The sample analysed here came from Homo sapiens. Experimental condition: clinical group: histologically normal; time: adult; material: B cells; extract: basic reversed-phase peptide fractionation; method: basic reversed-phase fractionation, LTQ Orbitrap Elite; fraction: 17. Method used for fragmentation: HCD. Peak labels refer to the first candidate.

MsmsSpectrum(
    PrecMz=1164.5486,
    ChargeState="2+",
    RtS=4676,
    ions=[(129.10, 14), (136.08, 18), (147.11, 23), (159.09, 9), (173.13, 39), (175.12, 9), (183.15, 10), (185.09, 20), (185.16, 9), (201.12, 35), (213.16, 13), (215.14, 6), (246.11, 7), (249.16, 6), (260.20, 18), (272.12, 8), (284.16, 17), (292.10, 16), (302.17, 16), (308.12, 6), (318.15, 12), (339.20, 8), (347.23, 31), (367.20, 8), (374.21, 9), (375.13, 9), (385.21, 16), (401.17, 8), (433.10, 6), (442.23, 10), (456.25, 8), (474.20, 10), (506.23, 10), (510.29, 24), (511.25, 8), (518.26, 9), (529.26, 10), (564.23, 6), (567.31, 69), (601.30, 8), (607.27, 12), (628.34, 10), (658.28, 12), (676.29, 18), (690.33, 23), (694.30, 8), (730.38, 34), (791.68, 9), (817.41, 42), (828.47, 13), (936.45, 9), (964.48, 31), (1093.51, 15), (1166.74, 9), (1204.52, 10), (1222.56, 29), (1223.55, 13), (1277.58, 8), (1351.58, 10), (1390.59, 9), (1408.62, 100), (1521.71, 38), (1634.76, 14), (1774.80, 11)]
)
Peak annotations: 147.11 is y1, 260.20 is y2, 347.23 is y3, 510.29 is y4, 567.31 is y5, 730.38 is y6, 817.41 is y7, 964.48 is y8, 1093.51 is y9, 1222.56 is y10, 1408.62 is y12, 1521.71 is y13, 201.12 is b2, 302.17 is b3, 694.30 is b7, 129.10 is y1-H2O, 284.16 is b3-H2O, 385.21 is b4-H2O, 529.26 is b6-H2O, 173.13 is a2, 215.14 is int(LT), 246.11 is int(TSG), 292.10 is int(SGM(+15.99)), 308.12 is int(SYG), 318.15 is int(GM(+15.99)L), 374.21 is int(M(+15.99)LL), 136.08 is Imm-Y
Possible sequences:
* SLTTSGM(+15.99)LLGEEEFSYGYSLK, confident
Mods: oxidation on M7
Elemental formula: C103H158N22O37S
Monoisotopic mass: 2327.0879 Da
Mass error: -2.3 ppm
Share of listed intensity explained: 64%
Backbone bonds with an ion: 15 of 20
Source protein: Heterogeneous nuclear ribonucleoprotein U (HNRNPU, Q00839)
Location: 364-384
Organism: Homo sapiens
Measured neutral mass: 2327.083 Da
Order not fixed by the main ion series: S1-L2, T4-M7, G10-E11